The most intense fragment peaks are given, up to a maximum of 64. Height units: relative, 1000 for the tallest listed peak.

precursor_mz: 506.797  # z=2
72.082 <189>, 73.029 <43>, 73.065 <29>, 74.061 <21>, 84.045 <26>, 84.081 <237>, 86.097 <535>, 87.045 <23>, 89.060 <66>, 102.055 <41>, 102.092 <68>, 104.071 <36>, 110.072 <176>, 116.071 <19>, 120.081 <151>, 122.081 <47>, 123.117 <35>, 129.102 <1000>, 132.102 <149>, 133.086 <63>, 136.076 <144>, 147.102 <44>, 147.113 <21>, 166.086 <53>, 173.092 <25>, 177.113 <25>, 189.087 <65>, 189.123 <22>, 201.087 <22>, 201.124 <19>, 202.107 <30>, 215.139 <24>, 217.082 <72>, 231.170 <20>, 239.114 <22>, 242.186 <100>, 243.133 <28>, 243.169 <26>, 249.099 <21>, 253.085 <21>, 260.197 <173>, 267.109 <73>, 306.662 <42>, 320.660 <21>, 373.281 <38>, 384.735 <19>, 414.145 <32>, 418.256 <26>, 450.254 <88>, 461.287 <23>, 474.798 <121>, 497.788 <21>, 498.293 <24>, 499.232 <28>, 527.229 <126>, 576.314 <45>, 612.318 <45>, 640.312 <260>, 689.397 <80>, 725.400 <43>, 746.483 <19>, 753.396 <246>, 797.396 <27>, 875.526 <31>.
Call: HEM(+15.99)IILKL (very high)
Mods: oxidation on M3 | Molecular formula: C46H81N11O12S | Monoisotopic mass: 1011.5787 Da | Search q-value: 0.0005 | Taxon: Homo sapiens | Stretches of unproven order: none
Peak annotations: 84.05: imm E-H2O | 84.08: imm K-NH3 | 86.10: imm L/I | 102.06: imm E | 110.07: imm H | 132.10: y1 | 239.11: a2 | 242.19: y2-H2O | 243.17: y2-NH3 | 249.10: b2-H2O | 260.20: y2 | 267.11: b2 | 320.66: b5++ | 373.28: y3 | 414.15: b3 | 474.80: precursor-CH4SO++ | 497.79: precursor-H2O++ | 498.29: precursor-H2O++ isotope | 499.23: a4 | 527.23: b4 | 576.31: b5-CH4SO | 612.32: a5 | 640.31: b5 | 689.40: b6-CH4SO | 725.40: a6 | 746.48: y6 | 753.40: b6 | 875.53: y7

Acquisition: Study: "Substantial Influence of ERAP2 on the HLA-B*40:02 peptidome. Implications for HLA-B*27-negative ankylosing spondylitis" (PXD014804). Taxonomy: Homo sapiens. Experimental condition: strain: HMy2.C1R transfected with HLA-B*40:02; material: B lymphoblastoid cells; extract: HLA class I-bound peptides (W6/32 immunoaffinity, acid elution). Digestion: none; peptides measured without protease treatment. Acquisition details: instrument Q Exactive, fragmentation HCD.